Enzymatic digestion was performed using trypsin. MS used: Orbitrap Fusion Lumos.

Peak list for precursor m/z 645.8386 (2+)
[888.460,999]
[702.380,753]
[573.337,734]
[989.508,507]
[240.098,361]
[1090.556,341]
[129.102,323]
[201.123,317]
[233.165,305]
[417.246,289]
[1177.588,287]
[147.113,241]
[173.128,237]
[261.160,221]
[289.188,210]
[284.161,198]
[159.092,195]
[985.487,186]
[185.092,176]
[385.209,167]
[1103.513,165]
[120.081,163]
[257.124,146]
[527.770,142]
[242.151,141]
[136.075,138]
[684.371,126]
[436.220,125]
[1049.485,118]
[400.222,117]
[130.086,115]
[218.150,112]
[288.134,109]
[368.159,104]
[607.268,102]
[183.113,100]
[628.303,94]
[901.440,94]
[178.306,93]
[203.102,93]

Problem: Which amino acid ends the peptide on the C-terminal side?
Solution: Lysine, i.e. K.

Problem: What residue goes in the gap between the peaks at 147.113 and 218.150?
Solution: Delta = 71.037; match: alanine (A) (residue mass 71.037).

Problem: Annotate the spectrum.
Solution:
147.113 → y_1
218.150 → y_2
289.188 → y_3
417.246 → y_4
573.337 → y_6
702.380 → y_7
888.460 → y_8
989.508 → y_9
1090.556 → y_10
1177.588 → y_11
201.123 → b_2
129.102 → y_1-H2O
130.086 → y_1-NH3
400.222 → y_4-NH3
684.371 → y_7-H2O
436.220 → y_8-NH3++
183.113 → b_2-H2O
284.161 → b_3-H2O
385.209 → b_4-H2O
173.128 → a_2
185.092 → TT-H2O internal
203.102 → TT internal
288.134 → TW internal
159.092 → W immonium

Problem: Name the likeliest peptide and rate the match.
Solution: LSTTWEGVQAAK (confident)

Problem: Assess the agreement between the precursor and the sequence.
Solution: The calculated m/z equals 645.8381; accordingly, the error equals +0.8 ppm.

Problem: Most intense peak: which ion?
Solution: The ion y_8 gives the peak at m/z 888.460; it corresponds to the last 8 residues (WEGVQAAK), charge 1+.